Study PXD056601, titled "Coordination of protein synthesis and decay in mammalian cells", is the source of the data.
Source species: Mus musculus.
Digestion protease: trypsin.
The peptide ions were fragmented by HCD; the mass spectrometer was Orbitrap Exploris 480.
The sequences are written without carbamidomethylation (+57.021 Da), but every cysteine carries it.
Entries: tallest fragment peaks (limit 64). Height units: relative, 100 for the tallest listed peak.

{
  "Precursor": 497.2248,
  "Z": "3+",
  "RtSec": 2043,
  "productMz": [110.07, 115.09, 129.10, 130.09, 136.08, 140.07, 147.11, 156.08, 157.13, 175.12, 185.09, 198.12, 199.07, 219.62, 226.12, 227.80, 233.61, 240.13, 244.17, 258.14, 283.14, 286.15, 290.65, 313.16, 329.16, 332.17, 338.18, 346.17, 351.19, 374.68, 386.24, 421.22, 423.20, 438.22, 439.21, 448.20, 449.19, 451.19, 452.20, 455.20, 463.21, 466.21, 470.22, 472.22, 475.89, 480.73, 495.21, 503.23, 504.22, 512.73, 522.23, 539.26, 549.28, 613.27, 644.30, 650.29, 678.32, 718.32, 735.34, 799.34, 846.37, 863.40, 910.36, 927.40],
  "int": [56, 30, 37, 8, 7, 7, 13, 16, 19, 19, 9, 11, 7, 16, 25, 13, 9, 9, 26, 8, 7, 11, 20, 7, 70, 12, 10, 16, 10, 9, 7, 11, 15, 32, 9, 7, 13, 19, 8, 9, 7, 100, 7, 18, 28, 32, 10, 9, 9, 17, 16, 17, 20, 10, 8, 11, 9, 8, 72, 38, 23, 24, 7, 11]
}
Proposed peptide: DGRHPQGEQM(+15.99)YR (confident)
Calculated monoisotopic mass: 1488.6528 Da; Mass error: -0.2 ppm; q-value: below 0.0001; Organism: Mus musculus; Measured neutral mass: 1488.653 Da
Labelled peaks: b4 = 466.21 | y6-CH4SO = 735.34 | b3 = 329.16 | Imm-H = 110.07 | y6 = 799.34 | a4 = 438.22 | y8-CH4SO++ = 480.73 | precursor-CH4SO+++ = 475.89 | y7-CH4SO = 863.40 | y4-CH4SO = 549.28 | y1 = 175.12 | y8++ = 512.73 | b3-H2O++ = 156.08 | b6++ = 346.17 | b4-NH3 = 449.19 | y7 = 927.40 | y3-CH4SO = 421.22 | y2 = 338.18 | y4 = 613.27 | internal GRH = 351.19 | y5-CH4SO = 678.32 | b4++ = 233.61 | b7++ = 374.68 | y7-H2O++ = 455.20 | b9++ = 503.23 | Imm-Y = 136.08 | internal PQG = 283.14 | b4-H2O = 448.20